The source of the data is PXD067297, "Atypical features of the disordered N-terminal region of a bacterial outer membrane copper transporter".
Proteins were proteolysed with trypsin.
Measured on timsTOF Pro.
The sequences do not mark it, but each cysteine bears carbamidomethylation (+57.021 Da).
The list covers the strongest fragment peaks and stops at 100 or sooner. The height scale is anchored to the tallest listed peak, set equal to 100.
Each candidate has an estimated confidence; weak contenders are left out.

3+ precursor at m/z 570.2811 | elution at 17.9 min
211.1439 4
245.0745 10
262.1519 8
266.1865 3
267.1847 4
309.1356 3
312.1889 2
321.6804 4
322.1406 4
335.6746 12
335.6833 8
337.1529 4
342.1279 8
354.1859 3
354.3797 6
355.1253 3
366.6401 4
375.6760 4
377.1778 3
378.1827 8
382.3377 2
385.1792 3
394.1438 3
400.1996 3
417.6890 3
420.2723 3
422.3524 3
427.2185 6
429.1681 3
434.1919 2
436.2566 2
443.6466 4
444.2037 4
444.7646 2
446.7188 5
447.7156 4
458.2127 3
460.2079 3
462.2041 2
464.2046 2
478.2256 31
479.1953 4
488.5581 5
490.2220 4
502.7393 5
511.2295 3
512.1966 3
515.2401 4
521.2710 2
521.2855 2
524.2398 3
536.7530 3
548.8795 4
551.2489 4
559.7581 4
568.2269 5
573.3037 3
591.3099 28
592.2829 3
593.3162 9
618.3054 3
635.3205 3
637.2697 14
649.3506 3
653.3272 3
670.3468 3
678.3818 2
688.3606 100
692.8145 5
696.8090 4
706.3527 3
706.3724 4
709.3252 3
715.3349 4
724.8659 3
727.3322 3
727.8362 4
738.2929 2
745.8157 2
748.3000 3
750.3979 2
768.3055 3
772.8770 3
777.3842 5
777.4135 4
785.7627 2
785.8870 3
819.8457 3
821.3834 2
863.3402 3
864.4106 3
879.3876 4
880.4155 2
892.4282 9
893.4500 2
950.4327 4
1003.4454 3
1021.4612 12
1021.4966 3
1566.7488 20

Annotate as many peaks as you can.
* 262.1519 = y2 +SR
* 377.1778 = y3 +D
* 478.2256 = y4 +T
* 591.3099 = y5 +L
* 688.3606 = y6 +P
* 727.3322 = y14²⁺
* 1566.7488 = y15 +L
* 649.3506 = b7
* 706.3724 = b8 +G
* 777.4135 = b9 +A
* 892.4282 = b10 +D
* 446.7188 = b10²⁺
* 1021.4612 = b11 +E
* 511.2295 = b11²⁺
* 559.7581 = b12²⁺ +P
* 460.2079 = y4-H2O
* 573.3037 = y5-H2O
* 670.3468 = y6-H2O
* 335.6833 = y6-H2O²⁺
* 400.1996 = y7-H2O²⁺
* 458.2127 = y8-NH3²⁺
* 1003.4454 = b11-H2O
* 551.2489 = b12-NH3²⁺
* 715.3349 = b15-H2O²⁺
* 211.1439 = int(PL)
* 245.0745 = int(DE)
* 342.1279 = int(DEP)
* 427.2185 = int(PLTD)
* 727.8362 = y14²⁺ isotope

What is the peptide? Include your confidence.
AALAHQGGADEPLTDSR, probability 99%